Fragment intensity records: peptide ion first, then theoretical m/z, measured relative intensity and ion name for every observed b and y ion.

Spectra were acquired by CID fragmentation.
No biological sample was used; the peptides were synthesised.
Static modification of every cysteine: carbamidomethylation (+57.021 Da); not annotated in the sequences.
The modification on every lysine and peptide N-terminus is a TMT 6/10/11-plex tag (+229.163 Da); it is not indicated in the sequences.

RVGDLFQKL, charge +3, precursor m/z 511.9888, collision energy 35
193.639[20] b1^2
271.684[30] b3^2
329.198[999] b4^2
382.747[10] y4^2
385.740[50] b5^2
386.271[40] b1
459.274[270] b6^2
489.360[210] y2
496.803[70] y6^2
523.303[100] b7^2
525.313[20] y7^2
617.418[150] y3
657.388[40] b4
701.932[20] b8^2
764.487[80] y4
770.472[30] b5
877.571[240] y5
917.541[20] b6

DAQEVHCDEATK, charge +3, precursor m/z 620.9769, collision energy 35
239.165[30] y2^2
274.684[10] y3^2
345.197[80] b1
376.276[380] y1
396.719[20] y5^2
416.234[50] b2
455.235[709] b6^2
476.734[100] y6^2
477.323[629] y2
535.250[649] b7^2
544.293[180] b3
545.263[889] y7^2
548.361[480] y3
592.764[999] b8^2
594.798[919] y8^2
657.285[899] b9^2
659.319[140] y9^2
673.335[879] b4
677.403[370] y4
692.804[679] b10^2
723.348[30] y10^2
743.328[100] b11^2
758.867[90] y11^2
772.404[849] b5
792.430[599] y5
909.463[220] b6
952.461[729] y6
1089.520[70] y7

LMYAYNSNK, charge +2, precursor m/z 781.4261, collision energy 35
343.254[509] b1
376.276[280] y1
474.295[679] b2
490.319[180] y2
577.351[370] y3
610.303[50] y8^2
637.358[889] b3
691.394[619] y4
708.395[719] b4
854.457[859] y5
871.459[360] b5
925.494[999] y6
985.501[300] b6
1072.533[130] b7
1088.557[919] y7
1186.576[200] b8
1219.598[839] y8

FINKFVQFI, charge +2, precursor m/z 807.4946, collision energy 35
377.239[60] b1
481.315[80] b4^2
490.323[40] b2
554.850[260] b5^2
604.366[420] b3
668.413[999] b7^2
741.947[260] b8^2
961.624[30] b4
1010.624[20] y6
1108.692[40] b5
1124.667[60] y7
1207.760[70] b6
1237.751[50] y8
1335.819[10] b7

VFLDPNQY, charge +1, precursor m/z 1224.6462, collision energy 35
476.307[70] b2
521.235[20] y4
589.391[80] b3
704.418[999] b4
896.415[30] y7
915.514[40] b6
1043.572[140] b7

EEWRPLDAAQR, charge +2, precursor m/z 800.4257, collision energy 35
303.178[10] y2
359.213[60] b1
445.252[869] y4
488.255[150] b2
556.802[210] y9^2
560.279[30] y5
578.303[90] b7^2
613.822[10] b8^2
621.323[200] y10^2
649.341[30] b9^2
673.363[10] y6
674.335[30] b3
713.370[140] b10^2
770.416[999] y7
830.436[90] b4
1040.573[30] b6
1112.596[80] y9
1155.600[999] b7
1226.637[20] b8
1241.639[10] y10
1425.732[90] b10

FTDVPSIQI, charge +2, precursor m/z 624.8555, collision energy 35
260.160[170] y2
373.245[20] y3
377.239[10] b1
460.277[10] y4
478.286[20] b2
557.329[689] y5
593.313[90] b3
656.398[10] y6
692.382[999] b4
789.434[10] b5
876.466[70] b6
989.551[599] b7
1117.609[10] b8

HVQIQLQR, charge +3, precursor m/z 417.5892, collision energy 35
175.119[200] y1
303.178[220] y2
329.206[140] y5^2
367.229[759] b1
393.235[60] y6^2
442.769[120] y7^2
466.298[679] b2
474.795[120] b6^2
538.824[40] b7^2
544.320[999] y4
594.356[539] b3
657.404[779] y5
707.440[120] b4
785.463[60] y6

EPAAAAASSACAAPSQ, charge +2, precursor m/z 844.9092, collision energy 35
331.161[330] y3
359.213[60] b1
402.198[90] y4
456.266[10] b2
473.235[20] y5
527.303[30] b3
598.340[90] b4
633.266[90] y6
669.377[60] b5
704.303[30] y7
740.414[110] b6
791.335[60] y8
811.451[220] b7
878.367[60] y9
898.483[90] b8
949.404[60] y10
985.515[50] b9
1020.441[20] y11
1056.552[150] b10
1091.479[20] y12
1162.516[20] y13
1216.583[60] b11
1287.620[200] b12
1330.606[40] y15
1358.657[999] b13

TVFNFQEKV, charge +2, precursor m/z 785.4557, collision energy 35
331.218[370] b1
430.286[460] b2
475.344[579] y2
570.816[20] y7^2
577.355[350] b3
604.387[300] y3
691.398[460] b4
726.916[999] b8^2
732.445[310] y4
838.466[270] b5
879.514[460] y5
966.525[280] b6
993.557[559] y6
1095.567[579] b7
1140.625[859] y7
1239.693[420] y8

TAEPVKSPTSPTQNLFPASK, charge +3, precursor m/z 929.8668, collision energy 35
331.218[50] b1
376.276[60] y1
402.255[60] b2
463.308[100] y2
503.300[40] y7^2
531.298[210] b3
534.345[40] y3
542.842[100] b6^2
586.358[100] b7^2
628.350[20] b4
631.398[999] y4
666.380[30] y10^2
685.408[130] b9^2
709.896[10] y11^2
727.419[50] b5
728.924[70] b10^2
760.420[30] y12^2
777.451[30] b11^2
778.466[400] y5
808.946[30] y13^2
827.974[70] b12^2
852.462[20] y14^2
891.550[240] y6
949.025[420] b14^2
1005.593[779] y7
1031.091[50] y15^2
1079.101[529] b16^2
1080.625[20] y16^2
1084.677[70] b6
1127.628[10] b17^2
1129.151[380] y17^2
1133.652[20] y8
1163.146[40] b18^2
1171.709[80] b7
1193.673[60] y18^2
1206.662[40] b19^2
1229.191[90] y19^2
1234.699[10] y9
1331.752[110] y10
1369.809[20] b9
1418.784[30] y11
1456.841[50] b10
1616.885[50] y13
1703.917[30] y14

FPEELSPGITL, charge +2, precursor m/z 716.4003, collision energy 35
233.150[70] y2
377.239[20] b1
500.308[809] y5
587.340[160] y6
603.334[40] b3
700.424[30] y7
732.377[20] b4
845.461[220] b5
932.493[999] b6
1055.562[20] y10
1086.567[50] b8
1199.651[230] b9

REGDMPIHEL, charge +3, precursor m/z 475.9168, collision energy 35
261.145[30] y2
344.185[333] b4^2
398.203[76] y3
409.705[45] b5^2
456.218[15] y8^2
458.231[136] b6^2
514.773[666] b7^2
515.314[454] b2
583.303[999] b8^2
608.340[45] y5
647.824[76] b9^2
687.362[30] b4
739.381[76] y6
1028.540[30] b7

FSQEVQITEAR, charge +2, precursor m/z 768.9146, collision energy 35
246.156[490] y2
375.199[50] y3
377.239[360] b1
464.271[230] b2
476.246[180] y4
589.330[170] y5
592.329[250] b3
717.389[250] y6
721.372[999] b4
816.457[639] y7
820.440[619] b5
945.500[310] y8
948.499[769] b6
1061.583[609] b7
1073.559[270] y9
1160.591[949] y10
1162.631[260] b8
1291.673[839] b9
1362.710[260] b10